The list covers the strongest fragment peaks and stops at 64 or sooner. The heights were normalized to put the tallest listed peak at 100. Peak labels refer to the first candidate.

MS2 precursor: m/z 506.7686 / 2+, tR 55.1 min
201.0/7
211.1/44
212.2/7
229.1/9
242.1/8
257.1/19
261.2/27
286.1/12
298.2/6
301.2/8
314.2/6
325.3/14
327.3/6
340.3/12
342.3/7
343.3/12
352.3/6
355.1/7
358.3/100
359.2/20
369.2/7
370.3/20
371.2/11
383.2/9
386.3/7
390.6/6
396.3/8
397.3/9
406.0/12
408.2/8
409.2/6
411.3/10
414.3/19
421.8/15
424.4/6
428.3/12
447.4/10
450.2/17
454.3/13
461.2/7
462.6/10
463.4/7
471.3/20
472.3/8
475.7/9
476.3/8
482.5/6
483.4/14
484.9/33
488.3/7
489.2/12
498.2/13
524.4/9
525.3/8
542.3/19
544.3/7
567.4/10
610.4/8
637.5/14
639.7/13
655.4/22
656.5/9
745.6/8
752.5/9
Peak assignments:
261.2	y2
358.3	y3
471.3	y4
286.1	b3
343.3	b4
414.3	b5
542.3	b6
655.4	b7
752.5	b8
396.3	b5-H2O
524.4	b6-H2O
637.5	b7-H2O
386.3	a5
359.2	y3 13C
472.3	y4 13C
656.5	b7 13C
Peptide call: GDLGAQIPLE - very strong, 99%
Monoisotopic mass: 1011.5237 Da; Mass error: -1.0 ppm; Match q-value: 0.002

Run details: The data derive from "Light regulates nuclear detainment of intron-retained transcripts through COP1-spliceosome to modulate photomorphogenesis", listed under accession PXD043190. The biological material was derived from Arabidopsis thaliana. Sample conditions: genotype: DCS4 overexpression (Flag tag); treatment: immunoprecipitation bait DCS4 (Flag tag). Digestion of the proteins employed trypsin. Instrument: Orbitrap Fusion; fragmentation: HCD. Fragment tolerance: 0.5 m/z.